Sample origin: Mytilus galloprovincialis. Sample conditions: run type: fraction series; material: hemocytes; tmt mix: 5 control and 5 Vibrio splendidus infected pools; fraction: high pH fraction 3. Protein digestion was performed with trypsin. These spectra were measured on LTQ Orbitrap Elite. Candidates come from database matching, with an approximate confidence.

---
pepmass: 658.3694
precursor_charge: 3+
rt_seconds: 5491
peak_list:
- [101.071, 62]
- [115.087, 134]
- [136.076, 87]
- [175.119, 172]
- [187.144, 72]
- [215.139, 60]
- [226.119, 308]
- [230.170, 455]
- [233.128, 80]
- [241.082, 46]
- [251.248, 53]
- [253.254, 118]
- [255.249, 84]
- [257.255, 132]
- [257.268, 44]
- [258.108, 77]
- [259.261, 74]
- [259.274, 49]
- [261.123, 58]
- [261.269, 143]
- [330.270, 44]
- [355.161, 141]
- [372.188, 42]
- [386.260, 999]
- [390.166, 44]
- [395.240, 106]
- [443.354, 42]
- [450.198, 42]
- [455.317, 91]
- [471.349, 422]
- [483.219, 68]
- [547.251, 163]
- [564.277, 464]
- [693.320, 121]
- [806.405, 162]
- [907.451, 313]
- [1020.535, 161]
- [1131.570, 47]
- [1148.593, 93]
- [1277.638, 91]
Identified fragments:
175.12,y1 +R
564.28,y4 +PYE
693.32,y5 +E
806.41,y6 +L
907.45,y7 +T
1020.54,y8 +L
1148.59,y9 +Q
1277.64,y10 +E
471.35,b2 +IK(+229.16)
450.20,y3-NH3
547.25,y4-NH3
1131.57,y9-NH3
443.35,a2
355.16,int(PQE)
390.17,int(EPY)
483.22,int(PQEQ)
101.07,immonium Q
136.08,immonium Y
230.17,whole tag
Sequences that fit:
1. IK(+229.16)PQEQLTLEPYER	0.99
PTMs: a TMT 6/10/11-plex tag on K2 | Calculated monoisotopic mass: 1972.0832 Da | Mass error: +1.6 ppm | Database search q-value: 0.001 | Organism: Mytilus galloprovincialis | Neutral mass: 1972.086 Da | Order not fixed by the main ion series: I1-K2, P3-Q4, P11-E13